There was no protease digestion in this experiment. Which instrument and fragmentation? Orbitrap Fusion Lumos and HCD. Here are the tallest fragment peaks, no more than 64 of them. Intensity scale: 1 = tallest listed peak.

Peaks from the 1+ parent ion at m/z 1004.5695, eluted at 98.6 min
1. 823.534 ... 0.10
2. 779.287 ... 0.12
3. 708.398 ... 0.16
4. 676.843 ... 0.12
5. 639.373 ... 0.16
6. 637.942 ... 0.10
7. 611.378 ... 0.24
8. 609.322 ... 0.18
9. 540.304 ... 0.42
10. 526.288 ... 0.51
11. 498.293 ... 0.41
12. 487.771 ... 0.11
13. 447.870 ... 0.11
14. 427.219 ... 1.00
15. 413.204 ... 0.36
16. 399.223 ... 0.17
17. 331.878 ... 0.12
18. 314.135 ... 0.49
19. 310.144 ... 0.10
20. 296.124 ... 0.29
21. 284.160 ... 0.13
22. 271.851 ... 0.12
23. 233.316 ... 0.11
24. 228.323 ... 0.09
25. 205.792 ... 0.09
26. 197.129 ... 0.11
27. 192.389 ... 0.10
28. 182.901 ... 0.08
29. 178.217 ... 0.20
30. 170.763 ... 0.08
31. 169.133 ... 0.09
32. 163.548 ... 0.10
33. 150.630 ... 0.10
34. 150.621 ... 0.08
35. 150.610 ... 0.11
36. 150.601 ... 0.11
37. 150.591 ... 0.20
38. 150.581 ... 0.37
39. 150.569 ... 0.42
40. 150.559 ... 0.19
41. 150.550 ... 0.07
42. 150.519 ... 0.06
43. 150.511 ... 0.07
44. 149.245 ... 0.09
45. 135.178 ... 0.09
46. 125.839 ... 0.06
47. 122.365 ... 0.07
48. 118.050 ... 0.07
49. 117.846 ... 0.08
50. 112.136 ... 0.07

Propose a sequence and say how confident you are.
VPSELISLF
Assignment confidence: 0.98
Alternatives: none in contention

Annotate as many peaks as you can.
b2: 197.129
b3: 284.160
b4: 413.204
b5: 526.288
b6: 639.373
b7-H2O: 708.398
a2: 169.133
a5: 498.293
a6: 611.378

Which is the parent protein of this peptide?
Armadillo repeat-containing X-linked protein 1 (ARMCX1, Q9P291), residues 369 to 377.

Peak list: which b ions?
b2, b3, b4, b5 and b6.

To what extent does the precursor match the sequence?
Calc. m/z 1004.5663, error +3.2 ppm.

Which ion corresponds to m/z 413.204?
It is b4 at m/z 413.204: the first 4 residues (VPSE), charge 1+.